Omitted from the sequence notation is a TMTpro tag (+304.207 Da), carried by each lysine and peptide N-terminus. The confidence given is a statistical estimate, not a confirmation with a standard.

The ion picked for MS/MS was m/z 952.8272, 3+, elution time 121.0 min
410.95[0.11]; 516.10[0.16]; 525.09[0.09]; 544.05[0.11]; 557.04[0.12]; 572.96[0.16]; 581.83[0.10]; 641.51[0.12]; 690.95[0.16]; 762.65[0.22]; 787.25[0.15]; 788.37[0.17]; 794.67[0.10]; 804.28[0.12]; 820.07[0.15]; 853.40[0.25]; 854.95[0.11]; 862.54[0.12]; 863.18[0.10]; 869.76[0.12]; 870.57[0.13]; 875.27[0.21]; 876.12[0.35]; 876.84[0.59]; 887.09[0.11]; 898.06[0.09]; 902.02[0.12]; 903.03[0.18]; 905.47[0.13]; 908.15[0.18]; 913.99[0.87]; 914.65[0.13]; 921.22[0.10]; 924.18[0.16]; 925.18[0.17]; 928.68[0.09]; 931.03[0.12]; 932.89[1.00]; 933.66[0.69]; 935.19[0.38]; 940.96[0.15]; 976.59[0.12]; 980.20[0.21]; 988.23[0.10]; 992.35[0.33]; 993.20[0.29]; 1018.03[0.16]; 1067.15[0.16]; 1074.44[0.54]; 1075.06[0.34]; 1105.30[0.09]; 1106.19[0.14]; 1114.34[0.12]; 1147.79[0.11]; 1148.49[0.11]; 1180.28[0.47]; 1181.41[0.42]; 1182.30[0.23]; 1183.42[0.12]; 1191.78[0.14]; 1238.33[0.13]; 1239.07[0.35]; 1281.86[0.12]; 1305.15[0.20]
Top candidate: DLSQMTSITQNDIISTLQSLNMV - 0.90
Modifications: only the fixed ones; Monoisotopic mass: 2855.4581 Da; Error: +0.6 ppm; Backbone bonds with an ion: 9 of 22; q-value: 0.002; Protein: Histone acetyltransferase KAT8 (KAT8, Q9H7Z6); Protein positions: 384-406; Organism: Homo sapiens; Neutral mass: 2855.460 Da; Order not shown by the fragments: D1-T6, T9-D12, Q18-V23
Annotated peaks:
- 690.95: y6
- 804.28: y7
- 992.35: y9
- 1105.30: y10
- 980.20: b6
- 1067.15: b7
- 1180.28: b8
- 820.07: b12^2+
- 876.84: b13^2+
- 932.89: b14^2+
- 976.59: b15^2+
- 1018.03: b16-H2O^2+
- 1074.44: b17-H2O^2+
- 1181.41: b8 isotope

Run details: The sample analysed here came from Homo sapiens. Conditions of this sample: strain: THP-1; material: cells, anti-FLAG immunoprecipitate; treatment: anti-FLAG pull-down; mixed bait: parental, FLAG-KANSL2, FLAG-KANSL3, FLAG-KAT8. The digest was prepared with trypsin. Instrument = Orbitrap Fusion Lumos; fragmentation = CID. Expect fragment mass errors of up to 0.5 m/z.